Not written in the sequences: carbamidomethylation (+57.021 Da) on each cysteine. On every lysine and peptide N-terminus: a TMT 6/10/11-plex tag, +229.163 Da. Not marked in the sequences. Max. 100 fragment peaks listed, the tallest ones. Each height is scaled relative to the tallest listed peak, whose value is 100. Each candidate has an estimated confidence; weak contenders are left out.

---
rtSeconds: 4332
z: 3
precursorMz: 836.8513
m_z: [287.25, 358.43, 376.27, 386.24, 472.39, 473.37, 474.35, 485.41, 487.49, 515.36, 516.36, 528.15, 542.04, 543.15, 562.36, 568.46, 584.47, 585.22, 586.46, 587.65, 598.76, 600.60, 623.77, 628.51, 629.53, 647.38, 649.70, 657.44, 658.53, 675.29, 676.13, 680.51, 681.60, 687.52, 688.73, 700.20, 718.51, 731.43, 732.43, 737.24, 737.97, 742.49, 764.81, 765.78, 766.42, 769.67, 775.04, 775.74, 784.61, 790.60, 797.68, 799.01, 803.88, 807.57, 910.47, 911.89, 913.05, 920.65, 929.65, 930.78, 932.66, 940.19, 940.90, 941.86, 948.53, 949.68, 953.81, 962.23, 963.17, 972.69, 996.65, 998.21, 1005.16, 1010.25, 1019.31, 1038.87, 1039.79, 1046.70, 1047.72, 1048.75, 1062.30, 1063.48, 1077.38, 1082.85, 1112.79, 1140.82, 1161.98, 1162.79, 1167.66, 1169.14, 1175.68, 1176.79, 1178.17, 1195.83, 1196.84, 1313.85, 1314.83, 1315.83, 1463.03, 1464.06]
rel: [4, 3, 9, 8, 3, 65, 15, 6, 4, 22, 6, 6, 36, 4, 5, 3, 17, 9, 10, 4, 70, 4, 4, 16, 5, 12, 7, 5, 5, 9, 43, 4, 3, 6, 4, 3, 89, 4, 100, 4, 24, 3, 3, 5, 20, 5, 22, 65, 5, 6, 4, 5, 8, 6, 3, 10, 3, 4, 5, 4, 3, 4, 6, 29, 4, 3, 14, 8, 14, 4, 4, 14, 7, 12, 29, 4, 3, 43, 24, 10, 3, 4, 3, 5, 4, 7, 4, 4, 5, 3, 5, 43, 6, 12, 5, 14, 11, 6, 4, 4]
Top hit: GVELPKLPGLPDFTLPK [99%]
Modified residues: only the fixed ones | Chemical formula: C111[13C]12H201N22[15N]3O29 | Calculated mass: 2507.5336 Da | Cleavages seen: 13 of 16 | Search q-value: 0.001
Peak identities:
376.27 → y1 +K
473.37 → y2 +P
586.46 → y3 +L
687.52 → y4 +T
1046.70 → y7 +PDF
1313.85 → y10 +PGL
657.44 → y10++
1062.30 → y15++
287.25 → b1 +G
386.24 → b2 +V
515.36 → b3 +E
628.51 → b4 +L
1082.85 → b6 +PK
542.04 → b6++
1195.83 → b7 +L
598.76 → b7++
647.38 → b8++ +P
675.29 → b9++ +G
1463.03 → b10 +L
732.43 → b10++
911.89 → b13++ +PDF
962.23 → b14++ +T
568.46 → y3-H2O
474.35 → y2 isotope
516.36 → b3 isotope
587.65 → y3 isotope
629.53 → b4 isotope
1047.72 → y7 isotope
1196.84 → b7 isotope
1314.83 → y10 isotope
1464.06 → b10 isotope

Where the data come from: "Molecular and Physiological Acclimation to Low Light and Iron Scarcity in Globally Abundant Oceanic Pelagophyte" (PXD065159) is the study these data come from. The biological source of the sample is Pelagomonas calceolata. Experimental condition: strain: CCMP1756; material: cells; medium: Aquil synthetic seawater; mixed conditions: iron replete, deplete and resupply at high and low light, day and night, plus pooled reference; fraction: 10. Protease used: trypsin. Data were collected with CID fragmentation on LTQ Orbitrap Velos. Fragments were measured at unit resolution, so match them within 0.5 m/z.